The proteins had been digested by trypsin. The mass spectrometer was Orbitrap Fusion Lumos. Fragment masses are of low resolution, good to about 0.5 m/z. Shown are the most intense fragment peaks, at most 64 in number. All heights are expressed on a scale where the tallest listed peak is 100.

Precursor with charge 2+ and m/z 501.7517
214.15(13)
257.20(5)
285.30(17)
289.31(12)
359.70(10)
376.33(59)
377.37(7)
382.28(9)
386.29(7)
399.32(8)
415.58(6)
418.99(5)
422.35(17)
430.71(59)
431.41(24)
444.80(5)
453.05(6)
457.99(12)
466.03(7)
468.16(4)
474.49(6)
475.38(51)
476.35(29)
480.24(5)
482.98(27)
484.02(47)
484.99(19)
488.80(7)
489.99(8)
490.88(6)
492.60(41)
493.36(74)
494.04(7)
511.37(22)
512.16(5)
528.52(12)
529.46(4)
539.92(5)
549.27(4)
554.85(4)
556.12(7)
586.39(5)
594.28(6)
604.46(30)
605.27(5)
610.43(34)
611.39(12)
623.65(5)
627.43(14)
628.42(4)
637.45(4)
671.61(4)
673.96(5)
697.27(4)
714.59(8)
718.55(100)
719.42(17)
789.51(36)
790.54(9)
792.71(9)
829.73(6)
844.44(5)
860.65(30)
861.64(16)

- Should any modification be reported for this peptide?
  The answer is no.

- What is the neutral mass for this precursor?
  That works out to 1001.489 Da: (m/z − 1.00728) × 2.

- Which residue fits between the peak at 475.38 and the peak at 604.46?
  Observed 129.08, residue mass 129.04, matched to glutamate (E).

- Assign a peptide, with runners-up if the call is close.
  1. AAAANEVSNR: 99%

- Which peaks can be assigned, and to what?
  b3 at 214.15, a4 at 257.20, b4 at 285.30, y2 at 289.31, y3 at 376.33, y3 isotope at 377.37, b5-NH3 at 382.28, b5 at 399.32, y8^2 at 430.71, y4 at 475.38, precursor-H2O^2 at 492.60, b6-NH3 at 511.37, b6 at 528.52, b6 isotope at 529.46, y5-H2O at 586.39, y5 at 604.46, y5 isotope at 605.27, b7-NH3 at 610.43, b7-NH3 isotope at 611.39, b7 at 627.43, b7 isotope at 628.42, b8 at 714.59, y6 at 718.55, y6 isotope at 719.42, y7 at 789.51, y7 isotope at 790.54, y8 at 860.65, y8 isotope at 861.64